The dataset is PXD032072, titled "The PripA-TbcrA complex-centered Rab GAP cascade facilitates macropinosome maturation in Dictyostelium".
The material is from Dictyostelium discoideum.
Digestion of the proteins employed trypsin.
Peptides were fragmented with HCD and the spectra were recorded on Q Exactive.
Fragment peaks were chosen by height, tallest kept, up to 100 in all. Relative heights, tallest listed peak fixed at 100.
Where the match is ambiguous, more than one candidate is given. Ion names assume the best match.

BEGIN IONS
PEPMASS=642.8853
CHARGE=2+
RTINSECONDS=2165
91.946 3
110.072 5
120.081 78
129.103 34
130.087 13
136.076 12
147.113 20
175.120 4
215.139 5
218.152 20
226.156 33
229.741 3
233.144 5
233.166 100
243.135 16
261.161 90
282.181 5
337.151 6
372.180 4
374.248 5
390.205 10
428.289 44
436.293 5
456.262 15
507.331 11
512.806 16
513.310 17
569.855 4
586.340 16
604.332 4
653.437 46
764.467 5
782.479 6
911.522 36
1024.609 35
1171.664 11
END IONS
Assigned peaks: 147.113 is y1+, 218.152 is y2+, 428.289 is y4+, 653.437 is y6+, 782.479 is y7+, 911.522 is y8+, 456.262 is y8++, 1024.609 is y9+, 512.806 is y9++, 1171.664 is y10+, 586.340 is y10++, 261.161 is b2+, 374.248 is b3+, 129.103 is y1-H2O+, 130.087 is y1-NH3+, 764.467 is y7-H2O+, 233.166 is a2+, 215.139 is internal LE-CO, 226.156 is internal PK, 243.135 is internal LE, 282.181 is internal PIA, 372.180 is internal LEE, 390.205 is internal FLE, 436.293 is internal PKPI, 507.331 is internal PKPIA, 120.081 is imm F, 513.310 is y9++ M+1
Proposed peptide: IFLEEPKPIAK
Estimated confidence: almost certain
Modifications: none
Calculated mass: 1283.7489 Da
Precursor error: +5.5 ppm
Matched intensity: 94%
Bonds covered: 8 of 10
Species: Dictyostelium discoideum
Precursor neutral mass: 1283.756 Da
Residues whose order the peaks leave open: P6-K7, P8-I9